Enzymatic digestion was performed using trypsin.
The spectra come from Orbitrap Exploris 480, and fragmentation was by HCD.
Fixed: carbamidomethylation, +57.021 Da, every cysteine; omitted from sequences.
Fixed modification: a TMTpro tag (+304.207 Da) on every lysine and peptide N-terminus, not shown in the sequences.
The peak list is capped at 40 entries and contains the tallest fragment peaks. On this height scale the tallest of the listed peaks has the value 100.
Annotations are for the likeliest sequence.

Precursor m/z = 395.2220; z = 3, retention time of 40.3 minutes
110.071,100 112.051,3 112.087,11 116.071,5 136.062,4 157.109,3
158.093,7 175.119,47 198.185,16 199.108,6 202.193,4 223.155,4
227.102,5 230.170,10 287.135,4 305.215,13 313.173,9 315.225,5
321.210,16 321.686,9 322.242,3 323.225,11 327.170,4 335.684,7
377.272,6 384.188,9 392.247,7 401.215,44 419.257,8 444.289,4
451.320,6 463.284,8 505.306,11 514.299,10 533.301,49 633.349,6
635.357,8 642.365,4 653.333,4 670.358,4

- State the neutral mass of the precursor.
  The neutral mass is 1182.644 Da, from (m/z − 1.00728) × 3.

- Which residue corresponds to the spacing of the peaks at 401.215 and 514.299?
  The residue mass of leucine or isoleucine (L/I) is 113.084, which matches the gap of 113.084.

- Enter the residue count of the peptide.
  It has 8 residues.

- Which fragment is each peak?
  175.119: y1, 401.215: y3, 514.299: y4, 419.257: b2, 533.301: b3, 670.358: b4, 335.684: b4^2, 157.109: y1-H2O, 158.093: y1-NH3, 287.135: y2-NH3, 384.188: y3-NH3, 633.349: y5-H2O, 653.333: b4-NH3, 327.170: b4-NH3^2, 505.306: a3, 642.365: a4, 199.108: int PE-CO, 227.102: int PE, 110.071: immonium H, 112.087: immonium R-NH3, 305.215: cleaved tag

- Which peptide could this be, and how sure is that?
  GGNHIPER
Posterior probability: 99%
Lower-ranked matches: none

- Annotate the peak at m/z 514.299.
  The peak at m/z 514.299 is assigned to y4, which represents the last 4 residues (IPER), charge 1+.

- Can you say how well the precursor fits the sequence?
  The calculated m/z equals 395.2216; accordingly, the error equals +1.0 ppm.

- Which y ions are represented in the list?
  y1, y3 and y4.

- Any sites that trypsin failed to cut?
  Count: 0.